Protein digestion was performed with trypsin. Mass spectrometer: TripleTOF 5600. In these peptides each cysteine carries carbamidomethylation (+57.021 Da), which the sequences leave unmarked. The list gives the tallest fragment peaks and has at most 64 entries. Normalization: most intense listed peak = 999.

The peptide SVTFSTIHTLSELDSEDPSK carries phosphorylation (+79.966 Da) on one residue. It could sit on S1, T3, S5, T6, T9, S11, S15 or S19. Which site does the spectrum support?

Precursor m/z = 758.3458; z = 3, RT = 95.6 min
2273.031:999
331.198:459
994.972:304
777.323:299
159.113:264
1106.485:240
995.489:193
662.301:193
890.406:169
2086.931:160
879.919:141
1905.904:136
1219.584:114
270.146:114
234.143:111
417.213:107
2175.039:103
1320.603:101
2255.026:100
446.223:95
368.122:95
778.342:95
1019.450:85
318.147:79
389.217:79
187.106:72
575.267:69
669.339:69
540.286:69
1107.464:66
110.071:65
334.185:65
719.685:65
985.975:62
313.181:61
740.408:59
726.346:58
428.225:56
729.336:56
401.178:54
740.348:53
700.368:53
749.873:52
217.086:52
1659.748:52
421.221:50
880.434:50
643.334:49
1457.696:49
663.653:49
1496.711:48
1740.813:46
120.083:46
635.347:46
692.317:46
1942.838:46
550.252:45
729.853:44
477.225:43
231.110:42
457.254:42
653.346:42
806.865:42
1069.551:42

The modification is placed on T3, which gives SVT(ph)FSTIHTLSELDSEDPSK. The observation of b2+ at 187.106 and y18+ at 2086.931 is consistent with T3 and inconsistent with S1. The modification must be on T3, not on S5, to fit b3+ at 368.122, y16++ at 879.919 and y17+ at 1905.904. Agreement with b3+ at 368.122, y16++ at 879.919 and y17+ at 1905.904 is found for T3 but not for T6.

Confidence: very likely, 95%
Marked peaks: 110.071 H immonium, 120.083 F immonium, 159.113 a2+, 187.106 b2+, 234.143 y2+, 270.146 b3-H3PO4+, 313.181 y3-H2O+, 331.198 y3+, 368.122 b3+, 417.213 b4-H3PO4+, 428.225 b8-H3PO4++, 446.223 y4+, 575.267 y5+, 643.334 b12-H3PO4++, 662.301 y6+, 692.317 b12++, 729.336 y13++, 777.323 y7+, 879.919 y16++, 890.406 y8+, 994.972 y18-H3PO4++, 1019.450 y9+, 1069.551 b10-H3PO4+, 1106.485 y10+, 1219.584 y11+, 1320.603 y12+, 1457.696 y13+, 1496.711 b13+, 1740.813 y16-H2O+, 1905.904 y17+, 1942.838 b17+, 2086.931 y18+, 2273.031 p+